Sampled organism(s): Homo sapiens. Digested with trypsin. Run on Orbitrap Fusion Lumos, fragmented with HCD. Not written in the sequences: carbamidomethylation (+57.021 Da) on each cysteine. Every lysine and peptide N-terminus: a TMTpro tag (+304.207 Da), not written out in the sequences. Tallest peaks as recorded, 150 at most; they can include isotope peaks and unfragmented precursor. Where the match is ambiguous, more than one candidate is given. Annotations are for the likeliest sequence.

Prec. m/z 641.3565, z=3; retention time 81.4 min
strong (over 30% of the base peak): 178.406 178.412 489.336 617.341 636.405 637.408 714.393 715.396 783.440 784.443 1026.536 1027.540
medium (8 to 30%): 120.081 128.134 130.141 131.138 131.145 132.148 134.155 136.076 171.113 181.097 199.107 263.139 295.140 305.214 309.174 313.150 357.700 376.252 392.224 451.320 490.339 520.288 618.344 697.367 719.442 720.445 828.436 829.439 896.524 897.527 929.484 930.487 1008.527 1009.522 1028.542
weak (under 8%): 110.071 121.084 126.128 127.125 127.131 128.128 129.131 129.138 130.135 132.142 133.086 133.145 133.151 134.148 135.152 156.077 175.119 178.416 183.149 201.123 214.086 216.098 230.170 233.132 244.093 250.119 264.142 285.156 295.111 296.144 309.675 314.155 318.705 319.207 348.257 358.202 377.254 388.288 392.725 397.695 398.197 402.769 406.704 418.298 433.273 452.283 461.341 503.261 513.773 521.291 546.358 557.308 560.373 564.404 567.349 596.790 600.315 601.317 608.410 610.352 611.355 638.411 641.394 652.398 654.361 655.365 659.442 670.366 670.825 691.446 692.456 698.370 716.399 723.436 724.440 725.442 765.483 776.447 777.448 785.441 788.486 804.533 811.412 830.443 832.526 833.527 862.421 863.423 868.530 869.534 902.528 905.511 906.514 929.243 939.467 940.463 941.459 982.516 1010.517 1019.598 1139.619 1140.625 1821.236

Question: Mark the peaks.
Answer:
y1 +R: 175.119
y4 +PTF: 520.288
y5 +P: 617.341
y5^2: 309.174
y6 +P: 714.393
y6^2: 357.700
y7 +N: 828.436
y8 +T: 929.484
y9 +P: 1026.536
y9^2: 513.773
y10 +I: 1139.619
b1 +A: 376.252
b2 +I: 489.336
b3 +F: 636.405
b4 +M[Oxidation]: 783.440
b5 +I: 896.524
y4-NH3: 503.261
y5-NH3: 600.315
y6-NH3: 697.367
y7-NH3: 811.412
y9-H2O: 1008.527
b4-CH4SO: 719.442
b5-CH4SO: 832.526
a1: 348.257
a2: 461.341
a3: 608.410
a5: 868.530
internal PT-CO: 171.113
internal PT-H2O: 181.097
internal PT: 199.107
internal TN: 216.098
internal FM[Oxidation]: 295.111
internal PTN-H2O: 295.140
internal PTN: 313.150
imm. F: 120.081
cleaved tag: 305.214
reporter: 126.128
reporter: 127.125
reporter: 127.131
reporter: 128.128
reporter: 128.134
reporter: 129.131
reporter: 129.138
reporter: 130.135
reporter: 130.141
reporter: 131.138
reporter: 131.145
reporter: 132.142
reporter: 132.148
reporter: 133.145
reporter: 133.151
reporter: 134.148
reporter: 134.155
reporter: 135.152
imm. F iso1: 121.084
internal PTN-H2O iso1: 296.144
y5^2 iso1: 309.675
internal PTN iso1: 314.155
y6^2 iso1: 358.202
b1 iso1: 377.254
b2 iso1: 490.339
y4 iso1: 521.291
y5-NH3 iso1: 601.317
y5 iso1: 618.344
b3 iso1: 637.408
b3 iso2: 638.411
y6-NH3 iso1: 698.370
y6 iso1: 715.396
y6 iso2: 716.399
b4-CH4SO iso1: 720.445
b4 iso1: 784.443
b4 iso2: 785.441
y7 iso1: 829.439
y7 iso2: 830.443
b5-CH4SO iso1: 833.527
a5 iso1: 869.534
b5 iso1: 897.527
y8 iso1: 930.487
y9-H2O iso1: 1009.522
y9 iso1: 1027.540
y9 iso2: 1028.542
y10 iso1: 1140.625

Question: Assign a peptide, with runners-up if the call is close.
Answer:
- AIFM[Oxidation]IPTNPPPTFR	high, 99%

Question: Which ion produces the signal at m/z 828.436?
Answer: The peak at m/z 828.436 is the ion y7, which here means the last 7 residues (NPPPTFR), charge 1+.

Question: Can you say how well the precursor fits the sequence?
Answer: Calculated m/z: 641.3558; error: +1.1 ppm.

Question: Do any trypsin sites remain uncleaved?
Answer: None present.